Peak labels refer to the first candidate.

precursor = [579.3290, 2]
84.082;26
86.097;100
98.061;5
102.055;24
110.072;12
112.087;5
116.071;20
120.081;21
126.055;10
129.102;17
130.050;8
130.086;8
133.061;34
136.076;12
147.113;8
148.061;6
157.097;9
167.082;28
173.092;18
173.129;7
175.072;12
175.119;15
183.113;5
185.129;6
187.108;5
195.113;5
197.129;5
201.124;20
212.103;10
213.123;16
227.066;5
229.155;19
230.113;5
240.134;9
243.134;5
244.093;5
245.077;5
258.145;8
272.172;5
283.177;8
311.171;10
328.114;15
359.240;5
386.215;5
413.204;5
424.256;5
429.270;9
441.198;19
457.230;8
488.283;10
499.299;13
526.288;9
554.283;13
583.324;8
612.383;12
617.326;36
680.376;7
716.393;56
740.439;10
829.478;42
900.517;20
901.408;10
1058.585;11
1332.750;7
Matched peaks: y1 +R 175.119, y3 +LA 359.240, y4 +E 488.283, y5 +E 617.326, y6 +V 716.393, y7 +L 829.478, y8 +A 900.517, y10 +GT 1058.585, b2 +VG 157.097, b3 +T 258.145, b3-H2O 240.134, b4-H2O 311.171, b5-H2O 424.256, a2 129.102, internal GTA-H2O 212.103, internal GTA 230.113, imm. L/I 86.097, imm. E 102.055, imm. R-NH3 112.087
Likeliest peptide: VGTALVEELAR, high
Mods: none; Formula: C50H88N14O17; Calculated monoisotopic mass: 1156.6452 Da; Precursor error: -1.5 ppm; Intensity explained: 44%; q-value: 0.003; Precursor neutral mass: 1156.643 Da; Peptide ends: one end was not made by the enzyme

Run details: Peptides were generated by digestion with trypsin. The instrument was Q Exactive.